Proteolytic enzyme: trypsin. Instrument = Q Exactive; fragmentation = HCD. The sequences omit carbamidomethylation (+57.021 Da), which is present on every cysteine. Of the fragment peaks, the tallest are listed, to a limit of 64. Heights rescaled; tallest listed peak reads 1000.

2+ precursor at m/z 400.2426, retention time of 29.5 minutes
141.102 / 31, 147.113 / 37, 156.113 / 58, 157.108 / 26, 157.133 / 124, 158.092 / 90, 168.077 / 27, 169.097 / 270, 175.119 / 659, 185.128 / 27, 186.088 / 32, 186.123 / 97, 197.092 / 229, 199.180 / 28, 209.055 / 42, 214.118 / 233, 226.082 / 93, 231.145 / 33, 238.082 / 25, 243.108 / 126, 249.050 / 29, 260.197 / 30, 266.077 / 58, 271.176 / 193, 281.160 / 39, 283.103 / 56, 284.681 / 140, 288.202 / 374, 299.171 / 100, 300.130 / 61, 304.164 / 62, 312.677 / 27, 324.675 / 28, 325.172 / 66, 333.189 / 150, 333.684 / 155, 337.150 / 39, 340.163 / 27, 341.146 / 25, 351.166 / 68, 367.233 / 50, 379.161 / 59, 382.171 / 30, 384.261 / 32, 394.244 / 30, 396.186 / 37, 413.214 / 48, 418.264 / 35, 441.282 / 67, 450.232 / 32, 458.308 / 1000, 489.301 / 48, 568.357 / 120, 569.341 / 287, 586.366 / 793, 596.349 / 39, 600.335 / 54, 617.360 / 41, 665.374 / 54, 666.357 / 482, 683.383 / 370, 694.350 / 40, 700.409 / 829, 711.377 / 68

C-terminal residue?
Arginine, written R.

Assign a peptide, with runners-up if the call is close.
* VNQGLIR (0.99)

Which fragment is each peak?
175.119 y1, 288.202 y2, 458.308 y4, 586.366 y5, 700.409 y6, 214.118 b2, 157.108 y1-H2O, 158.092 y1-NH3, 271.176 y2-NH3, 384.261 y3-NH3, 441.282 y4-NH3, 569.341 y5-NH3, 683.383 y6-NH3, 197.092 b2-NH3, 382.171 b4-NH3, 186.123 a2, 186.088 int(QG), 243.108 int(NQ), 299.171 int(QGL), 300.130 int(NQG), 413.214 int(NQGL)

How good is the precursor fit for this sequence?
We calculate m/z 400.2429, so the error is -0.7 ppm.

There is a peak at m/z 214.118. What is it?
m/z 214.118 = b2; the first 2 residues (VN), charge 1+.

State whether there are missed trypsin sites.
It has none.

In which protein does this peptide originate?
Serine/threonine-protein phosphatase 2A activator (PTPA, Q15257), residues 322 to 328.